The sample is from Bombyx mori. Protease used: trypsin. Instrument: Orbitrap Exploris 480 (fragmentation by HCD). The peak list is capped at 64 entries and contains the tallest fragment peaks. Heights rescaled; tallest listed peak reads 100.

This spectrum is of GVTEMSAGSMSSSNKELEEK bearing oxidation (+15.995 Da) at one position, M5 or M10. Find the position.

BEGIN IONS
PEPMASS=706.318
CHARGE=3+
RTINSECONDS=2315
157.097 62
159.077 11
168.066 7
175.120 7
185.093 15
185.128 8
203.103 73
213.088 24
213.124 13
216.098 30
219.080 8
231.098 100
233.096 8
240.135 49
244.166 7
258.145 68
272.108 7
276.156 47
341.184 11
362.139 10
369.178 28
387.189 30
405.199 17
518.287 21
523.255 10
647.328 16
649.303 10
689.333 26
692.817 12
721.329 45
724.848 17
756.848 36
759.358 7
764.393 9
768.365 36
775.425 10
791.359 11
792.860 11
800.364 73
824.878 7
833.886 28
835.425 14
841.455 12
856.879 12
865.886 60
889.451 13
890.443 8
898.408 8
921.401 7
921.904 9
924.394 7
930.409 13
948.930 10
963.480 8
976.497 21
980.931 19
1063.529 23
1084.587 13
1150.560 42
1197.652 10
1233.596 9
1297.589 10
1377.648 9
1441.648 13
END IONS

The signal assigned to y13^2 at 721.329, y14^2 at 756.848 and y15^2 at 800.364 is compatible with M10 and not with M5. The peptide is GVTEMSAGSM(ox)SSSNKELEEK, with the modification on M10.

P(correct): 99%
Explained peaks:
157.097	b2
159.077	SA internal
203.103	y3^2
213.088	TE-H2O internal
216.098	SAG internal
219.080	MS internal
231.098	TE internal
240.135	b3-H2O
258.145	b3
276.156	y2
362.139	TEM internal
369.178	b4-H2O
387.189	b4
405.199	y3
518.287	y4
647.328	y5
649.303	y11^2
689.333	y13-CH4SO^2
692.817	y12^2
721.329	y13^2
724.848	y14-CH4SO^2
756.848	y14^2
768.365	y15-CH4SO^2
775.425	y6
791.359	y15-H2O^2
800.364	y15^2
833.886	y16-CH4SO^2
856.879	b17^2
865.886	y16^2
898.408	y17-CH4SO^2
921.401	b18^2
921.904	b18^2 13C
930.409	y17^2
948.930	y18-CH4SO^2
976.497	y8
980.931	y18^2
1063.529	y9
1150.560	y10
1233.596	y11-CH4SO
1297.589	y11
1377.648	y13-CH4SO
1441.648	y13